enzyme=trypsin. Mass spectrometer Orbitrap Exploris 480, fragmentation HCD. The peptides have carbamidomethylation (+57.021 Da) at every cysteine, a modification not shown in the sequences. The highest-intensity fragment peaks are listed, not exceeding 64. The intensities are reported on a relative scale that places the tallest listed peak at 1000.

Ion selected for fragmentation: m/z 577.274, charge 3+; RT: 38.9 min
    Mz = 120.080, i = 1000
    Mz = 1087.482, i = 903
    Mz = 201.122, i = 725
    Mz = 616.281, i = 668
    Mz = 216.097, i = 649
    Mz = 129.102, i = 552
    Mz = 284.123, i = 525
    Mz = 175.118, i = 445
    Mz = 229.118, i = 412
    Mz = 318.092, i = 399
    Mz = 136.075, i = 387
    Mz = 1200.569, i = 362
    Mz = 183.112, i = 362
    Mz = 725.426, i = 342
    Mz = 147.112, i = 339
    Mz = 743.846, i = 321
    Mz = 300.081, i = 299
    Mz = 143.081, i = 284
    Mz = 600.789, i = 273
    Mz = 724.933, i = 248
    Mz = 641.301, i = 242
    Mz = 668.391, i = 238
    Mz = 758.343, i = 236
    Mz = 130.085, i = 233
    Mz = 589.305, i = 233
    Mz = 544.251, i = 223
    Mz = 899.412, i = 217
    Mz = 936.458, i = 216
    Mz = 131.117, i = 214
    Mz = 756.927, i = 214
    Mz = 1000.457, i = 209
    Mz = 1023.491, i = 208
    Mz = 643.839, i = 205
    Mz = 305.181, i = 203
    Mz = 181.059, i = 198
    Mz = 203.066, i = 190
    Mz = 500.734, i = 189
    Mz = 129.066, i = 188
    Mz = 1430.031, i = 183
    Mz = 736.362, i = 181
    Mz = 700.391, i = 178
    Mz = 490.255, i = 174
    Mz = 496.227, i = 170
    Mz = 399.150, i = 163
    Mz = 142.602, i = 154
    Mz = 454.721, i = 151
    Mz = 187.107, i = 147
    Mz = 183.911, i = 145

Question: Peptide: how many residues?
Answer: The peptide is 15 residues long.

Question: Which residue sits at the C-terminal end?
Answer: Lysine [K].

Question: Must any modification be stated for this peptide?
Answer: Yes, this peptide carries oxidation on M10.

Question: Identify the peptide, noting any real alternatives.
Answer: LDDSVLSTYM(ox)FHGTK, probability 99%

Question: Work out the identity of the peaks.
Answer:
120.080,imm. F
129.102,y1-H2O
130.085,y1-NH3
136.075,imm. Y
147.112,y1
201.122,a2
229.118,b2
300.081,internal DDS-H2O
305.181,y3
318.092,internal DDS
500.734,y8++
544.251,y9++
589.305,y5
600.789,y10++
899.412,y7
936.458,y8-CH4SO
1000.457,y8
1023.491,y9-CH4SO
1087.482,y9
1200.569,y10

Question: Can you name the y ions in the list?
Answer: y1, y3, y5, y7, y8, y9 and y10.

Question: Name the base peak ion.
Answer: mz=120.080; ion=imm. F; description=the immonium ion of phenylalanine